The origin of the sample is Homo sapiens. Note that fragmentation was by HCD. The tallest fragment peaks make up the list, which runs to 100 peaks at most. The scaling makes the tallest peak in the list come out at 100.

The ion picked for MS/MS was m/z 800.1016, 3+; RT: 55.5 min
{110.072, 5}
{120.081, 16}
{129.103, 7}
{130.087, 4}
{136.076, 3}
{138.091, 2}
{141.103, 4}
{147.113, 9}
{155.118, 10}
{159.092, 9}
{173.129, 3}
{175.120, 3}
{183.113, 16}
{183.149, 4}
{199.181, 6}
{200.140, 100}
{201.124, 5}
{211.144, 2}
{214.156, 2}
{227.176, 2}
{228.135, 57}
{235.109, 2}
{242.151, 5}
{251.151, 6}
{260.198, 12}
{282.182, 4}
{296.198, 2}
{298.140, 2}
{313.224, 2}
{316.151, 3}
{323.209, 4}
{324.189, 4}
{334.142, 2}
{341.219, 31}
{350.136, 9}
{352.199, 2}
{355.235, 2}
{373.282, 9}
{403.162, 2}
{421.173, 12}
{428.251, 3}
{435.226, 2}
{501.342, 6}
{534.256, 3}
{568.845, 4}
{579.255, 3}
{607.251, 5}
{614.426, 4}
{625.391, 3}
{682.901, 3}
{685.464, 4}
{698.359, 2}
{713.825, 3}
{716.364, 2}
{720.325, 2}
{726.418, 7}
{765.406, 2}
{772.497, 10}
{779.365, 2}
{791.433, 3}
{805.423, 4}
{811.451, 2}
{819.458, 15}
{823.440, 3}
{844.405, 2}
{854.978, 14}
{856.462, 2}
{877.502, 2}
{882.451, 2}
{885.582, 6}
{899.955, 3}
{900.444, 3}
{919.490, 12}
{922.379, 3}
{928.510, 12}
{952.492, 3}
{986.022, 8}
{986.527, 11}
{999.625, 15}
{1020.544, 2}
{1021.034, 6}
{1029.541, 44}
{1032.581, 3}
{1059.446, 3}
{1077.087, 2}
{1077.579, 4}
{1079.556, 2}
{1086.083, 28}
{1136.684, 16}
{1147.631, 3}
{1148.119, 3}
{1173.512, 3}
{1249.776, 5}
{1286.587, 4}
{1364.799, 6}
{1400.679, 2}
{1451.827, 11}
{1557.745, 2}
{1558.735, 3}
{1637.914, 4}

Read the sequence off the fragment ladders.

Given a precursor m/z of 800.1016 and a charge of 3+, the neutral mass equals 2397.283 Da.

y ions: C-terminus first, starting mass water plus a proton (19.018):
y1 147.113: +128.095 = K
y2 260.198: +113.085 = L/I
y3 373.282: +113.084 = L/I
y4 501.342: +128.060 = Q
y5 614.426: +113.084 = L/I
y6 685.464: +71.038 = A
y7 772.497: +87.033 = S
y8 885.582: +113.085 = L/I
y9 999.625: +114.043 = N
y10 1136.684: +137.059 = H
y11 1249.776: +113.092 = L/I
y12 1364.799: +115.023 = D
y13 1451.827: +87.028 = S
y14 1637.914: +186.087 = W
Step from the last y ion to MH+: 760.38 = an unassigned stretch

The b-ion series, read from the N-terminus, with a start of 1.007 (one proton):
b2 228.135: +227.128 = a gap that fits A + R, or L/I + N, or Q + V (order open)
b3 341.219: +113.084 = L/I
b4 428.251: +87.032 = S

Across the two ladders, b 428.251 to the complement of y 1637.914: 333.13 = a gap that fits F + W, or M(+15.99) + W (order open)

From these steps alone: [gap 227.128]LS[gap 333.13]WSDLHNLSALQLLK. I and L are not distinguished.

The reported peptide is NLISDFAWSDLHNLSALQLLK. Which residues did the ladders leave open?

NL weighs 227.127, for the gap of 227.128.
DFA weighs 333.132, for the gap of 333.13.
Calculated mass 2397.269 Da; observed 2397.283 Da.

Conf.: 0.99
What each peak is: 200.14 -> a2; 228.14 -> b2; 1029.54 -> y18^2; 341.22 -> b3; 1086.08 -> y19^2; 183.11 -> IS-H2O internal; 120.08 -> immonium F; 1136.68 -> y10; 819.46 -> y14^2; 999.63 -> y9; 854.98 -> y15^2; 421.17 -> SDFA internal; 260.20 -> y2; 928.51 -> y16^2; 1451.83 -> y13; 986.53 -> y17^2 isotope; 772.50 -> y7; 350.14 -> SDF internal; 373.28 -> y3; 147.11 -> y1; 159.09 -> immonium W; 986.02 -> y17^2; 129.10 -> y1-H2O; 726.42 -> y13^2; 1021.03 -> y18-NH3^2; 1364.80 -> y12; 501.34 -> y4; 251.15 -> LH internal; 885.58 -> y8; 199.18 -> LI-CO internal; 1249.78 -> y11; 201.12 -> IS internal; 110.07 -> immonium H; 242.15 -> LQ internal; 1077.58 -> y19-NH3^2; 685.46 -> y6; 323.21 -> b3-H2O; 614.43 -> y5; 1637.91 -> y14; 568.85 -> y10^2; 324.19 -> b3-NH3; 130.09 -> y1-NH3; 625.39 -> y11^2; 316.15 -> ISD internal; 173.13 -> IS-CO internal; 428.25 -> b4; 682.90 -> y12^2; 355.24 -> LQL internal; 1077.09 -> y19-H2O^2; 1020.54 -> y18-H2O^2; 313.22 -> a3; 334.14 -> DFA internal; 227.18 -> LI internal; 298.14 -> ISD-H2O internal; 214.16 -> LQ-CO internal